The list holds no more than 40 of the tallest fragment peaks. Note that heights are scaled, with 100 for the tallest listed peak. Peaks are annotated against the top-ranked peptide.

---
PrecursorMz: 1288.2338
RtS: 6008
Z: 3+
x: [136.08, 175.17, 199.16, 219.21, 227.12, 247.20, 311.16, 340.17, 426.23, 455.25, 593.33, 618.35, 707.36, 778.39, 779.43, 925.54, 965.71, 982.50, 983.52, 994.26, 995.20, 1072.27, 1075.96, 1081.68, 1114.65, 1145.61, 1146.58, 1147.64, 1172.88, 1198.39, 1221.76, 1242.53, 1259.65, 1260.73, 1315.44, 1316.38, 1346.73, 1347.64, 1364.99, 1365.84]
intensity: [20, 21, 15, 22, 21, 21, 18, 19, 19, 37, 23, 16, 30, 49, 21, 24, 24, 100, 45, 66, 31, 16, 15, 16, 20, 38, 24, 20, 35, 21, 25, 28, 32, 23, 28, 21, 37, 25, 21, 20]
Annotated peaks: 175.17 [y1], 593.33 [y5], 707.36 [y6], 778.39 [y7], 925.54 [y8], 982.50 [y9], 1145.61 [y10], 1259.65 [y11], 1346.73 [y12], 965.71 [y18^2], 994.26 [y19^2], 1221.76 [y34^3], 1242.53 [y11-NH3], 136.08 [Y immonium], 779.43 [y7 13C], 983.52 [y9 13C], 1146.58 [y10 13C], 1260.73 [y11 13C], 1347.64 [y12 13C]
ID: EACPELDYFVVFSSVSCGRGNAGQSNYGFANSAMER - fairly confident, 90%
Mods: none
Molecular formula: C165H244N46O56S3
Calculated monoisotopic mass: 3861.6821 Da
Mass error: -0.7 ppm
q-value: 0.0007
From protein: Fatty acid synthase (FASN, P49327)
Protein positions: 2008-2043
Measured neutral mass: 3861.680 Da
Order not shown by the fragments: E1-A2, C3-C17, R19-Q24, S32-E35

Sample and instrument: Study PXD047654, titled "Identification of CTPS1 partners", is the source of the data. The sample under study is from Homo sapiens. Recorded for this sample: strain: HEK293T; material: cells; extract: GFP-Trap immunoprecipitate, on-bead tryptic digest. Protease used: trypsin. Data were collected with HCD fragmentation on Orbitrap Fusion. Expect fragment mass errors of up to 0.5 m/z.